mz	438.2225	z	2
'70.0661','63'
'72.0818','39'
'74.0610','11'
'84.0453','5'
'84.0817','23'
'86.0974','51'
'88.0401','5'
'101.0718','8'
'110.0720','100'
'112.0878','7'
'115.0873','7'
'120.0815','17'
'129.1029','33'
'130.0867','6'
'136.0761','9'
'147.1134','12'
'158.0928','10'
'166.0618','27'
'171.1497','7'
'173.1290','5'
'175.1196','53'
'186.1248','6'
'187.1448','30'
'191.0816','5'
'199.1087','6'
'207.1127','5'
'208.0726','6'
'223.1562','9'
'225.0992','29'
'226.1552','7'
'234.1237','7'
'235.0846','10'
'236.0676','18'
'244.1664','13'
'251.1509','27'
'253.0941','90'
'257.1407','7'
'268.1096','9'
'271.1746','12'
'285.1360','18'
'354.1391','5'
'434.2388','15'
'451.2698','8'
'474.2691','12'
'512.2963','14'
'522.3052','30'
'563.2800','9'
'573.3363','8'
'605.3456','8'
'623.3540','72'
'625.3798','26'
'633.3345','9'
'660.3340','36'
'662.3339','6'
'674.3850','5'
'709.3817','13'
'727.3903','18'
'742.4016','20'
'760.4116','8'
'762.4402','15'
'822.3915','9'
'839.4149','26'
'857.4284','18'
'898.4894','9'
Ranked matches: {"DHTAYLR": "near certain, 99%"}
Modifications: none
Molecular formula: C38H58N12O12
Calculated mass: 874.4297 Da
Bond coverage: 5 of 6
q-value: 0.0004
Species: Streptomyces rimosus
Residues the ladder does not order: Y5-L6
Marked peaks: {"110.0720": "imm(H)", "253.0941": "b2+", "623.3540": "y5+", "175.1196": "y1+", "86.0974": "imm(L/I)", "522.3052": "y4+", "225.0992": "a2+", "742.4016": "y6-H2O+", "434.2388": "y3-NH3+", "271.1746": "y2-NH3+", "74.0610": "imm(T)", "235.0846": "b2-H2O+", "158.0928": "y1-NH3+", "136.0761": "imm(Y)", "760.4116": "y6+", "451.2698": "y3+", "605.3456": "y5-H2O+", "112.0878": "imm(R-NH3)", "354.1391": "b3+", "88.0401": "a1+"}

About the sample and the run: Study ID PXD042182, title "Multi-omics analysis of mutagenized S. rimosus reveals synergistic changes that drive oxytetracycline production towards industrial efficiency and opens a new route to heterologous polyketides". The sample under study is from Streptomyces rimosus subsp. rimosus. Sample conditions: material: cells. Digestion was done with trypsin. The data come from Q Exactive HF. The software merged each recognised isotope cluster into one peak at charge 1.